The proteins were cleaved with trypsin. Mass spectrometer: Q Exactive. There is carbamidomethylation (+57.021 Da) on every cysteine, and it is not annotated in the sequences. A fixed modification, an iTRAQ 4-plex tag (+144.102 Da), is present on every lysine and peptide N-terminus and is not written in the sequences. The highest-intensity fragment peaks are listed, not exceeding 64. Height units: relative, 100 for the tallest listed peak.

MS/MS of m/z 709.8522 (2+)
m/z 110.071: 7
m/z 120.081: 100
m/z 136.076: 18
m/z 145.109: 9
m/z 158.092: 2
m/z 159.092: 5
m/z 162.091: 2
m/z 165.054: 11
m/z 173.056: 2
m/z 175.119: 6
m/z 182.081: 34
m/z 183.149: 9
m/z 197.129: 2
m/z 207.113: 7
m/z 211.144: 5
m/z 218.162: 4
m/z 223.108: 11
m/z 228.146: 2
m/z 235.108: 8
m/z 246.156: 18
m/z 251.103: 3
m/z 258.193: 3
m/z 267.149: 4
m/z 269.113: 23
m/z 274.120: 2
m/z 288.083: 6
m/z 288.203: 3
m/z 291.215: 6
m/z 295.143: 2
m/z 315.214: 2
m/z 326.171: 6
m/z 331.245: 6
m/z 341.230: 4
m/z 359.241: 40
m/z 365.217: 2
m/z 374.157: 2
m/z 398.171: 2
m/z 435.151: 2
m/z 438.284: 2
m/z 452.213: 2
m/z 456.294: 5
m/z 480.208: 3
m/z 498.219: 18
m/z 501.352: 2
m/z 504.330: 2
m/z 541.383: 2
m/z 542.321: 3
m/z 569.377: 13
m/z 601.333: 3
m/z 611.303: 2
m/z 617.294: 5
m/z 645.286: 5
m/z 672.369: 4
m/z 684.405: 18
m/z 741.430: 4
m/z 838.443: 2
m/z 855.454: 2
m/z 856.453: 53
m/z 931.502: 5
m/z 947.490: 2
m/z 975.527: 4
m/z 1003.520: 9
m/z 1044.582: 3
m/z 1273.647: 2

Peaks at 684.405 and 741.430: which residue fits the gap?
The peaks are 57.025 apart, matching glycine (G) with residue mass 57.021.

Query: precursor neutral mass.
That works out to 1417.690 Da: (m/z − 1.00728) × 2.

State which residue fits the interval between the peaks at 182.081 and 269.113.
A residue mass of 87.032, that of serine (S), matches the observed gap of 87.032.

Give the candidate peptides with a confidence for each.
{"TIPIDGDFFSY": 0.99}

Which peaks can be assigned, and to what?
immonium F 120.081
immonium Y 136.076
intact tag 145.109
int(DG) 173.056
y(1) 182.081
int(IP-CO) 183.149
int(FS-CO) 207.113
int(IP) 211.144
a(1) 218.162
int(FS) 235.108
b(1) 246.156
y(2)-H2O 251.103
int(FF-CO) 267.149
y(2) 269.113
int(DGD) 288.083
int(FF) 295.143
int(PID) 326.171
a(2) 331.245
b(2)-H2O 341.230
b(2) 359.241
y(3)-H2O 398.171
int(DGDF) 435.151
b(3)-H2O 438.284
b(3) 456.294
int(PIDGD) 498.219
a(4) 541.383
b(4) 569.377
int(PIDGDF) 645.286
b(5) 684.405
b(6) 741.430
b(7)-H2O 838.443
b(7) 856.453
a(8) 975.527
b(8) 1003.520

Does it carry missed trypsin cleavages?
No missed cleavages.

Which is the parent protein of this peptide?
Aldehyde dehydrogenase, mitochondrial (Aldh2, P47738), residues 162 to 172.

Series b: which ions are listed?
b1, b2, b3, b4, b5, b6, b7 and b8.